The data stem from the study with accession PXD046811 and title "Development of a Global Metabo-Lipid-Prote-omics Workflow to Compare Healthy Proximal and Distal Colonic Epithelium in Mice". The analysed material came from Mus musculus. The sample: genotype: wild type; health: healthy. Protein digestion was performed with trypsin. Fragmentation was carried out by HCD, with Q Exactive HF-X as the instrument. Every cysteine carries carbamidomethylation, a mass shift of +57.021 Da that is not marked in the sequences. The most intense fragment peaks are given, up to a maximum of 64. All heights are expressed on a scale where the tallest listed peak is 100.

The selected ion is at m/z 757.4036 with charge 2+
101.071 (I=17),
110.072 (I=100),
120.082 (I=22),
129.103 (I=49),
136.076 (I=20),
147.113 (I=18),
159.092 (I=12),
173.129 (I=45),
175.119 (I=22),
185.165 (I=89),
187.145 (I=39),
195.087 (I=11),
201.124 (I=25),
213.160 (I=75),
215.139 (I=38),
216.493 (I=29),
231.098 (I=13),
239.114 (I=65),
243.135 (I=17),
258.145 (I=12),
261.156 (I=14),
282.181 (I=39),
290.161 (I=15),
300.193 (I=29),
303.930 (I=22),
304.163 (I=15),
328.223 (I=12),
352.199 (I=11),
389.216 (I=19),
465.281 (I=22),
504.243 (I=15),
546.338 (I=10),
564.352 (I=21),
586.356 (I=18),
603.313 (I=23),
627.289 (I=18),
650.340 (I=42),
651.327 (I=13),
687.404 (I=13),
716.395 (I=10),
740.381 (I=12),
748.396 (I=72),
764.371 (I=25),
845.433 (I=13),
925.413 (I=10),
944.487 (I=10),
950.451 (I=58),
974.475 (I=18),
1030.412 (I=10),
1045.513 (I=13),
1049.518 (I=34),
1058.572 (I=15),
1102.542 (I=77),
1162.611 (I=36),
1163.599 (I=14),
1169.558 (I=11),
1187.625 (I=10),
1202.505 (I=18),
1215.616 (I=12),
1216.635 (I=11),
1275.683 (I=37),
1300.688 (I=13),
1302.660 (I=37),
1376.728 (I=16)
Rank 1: HTLLVWNPSQYR
Certainty: 99%
Other candidates: nothing close
Mods: none
Theoretical neutral mass: 1512.7837 Da
Mass error: +5.9 ppm
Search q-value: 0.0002
Measured neutral mass: 1512.793 Da
Order not shown by the fragments: N7-Y11
Ion assignments: imm Q (101.071), imm H (110.072), imm Y (136.076), imm W (159.092), y(1) (175.119), b(2) (239.114), int(TLL) (328.223), b(3) (352.199), b(4) (465.281), b(5)-H2O (546.338), b(5) (564.352), precursor-H2O++ (748.396), y(6) (764.371), y(7) (950.451), y(8) (1049.518), y(9) (1162.611), y(10) (1275.683), y(11) (1376.728)
Probable second peptide in the scan: LVSIGAEEIVDGNAK/2 at m/z 757.91, with y(1) (147.113), b(2) (213.160), b(3) (300.193), y(4) (389.216), y(5) (504.243), y(6) (603.313), y(7) (716.395), y(8) (845.433), y(9) (974.475), y(10) (1045.513), y(11) (1102.542), y(13) (1302.660)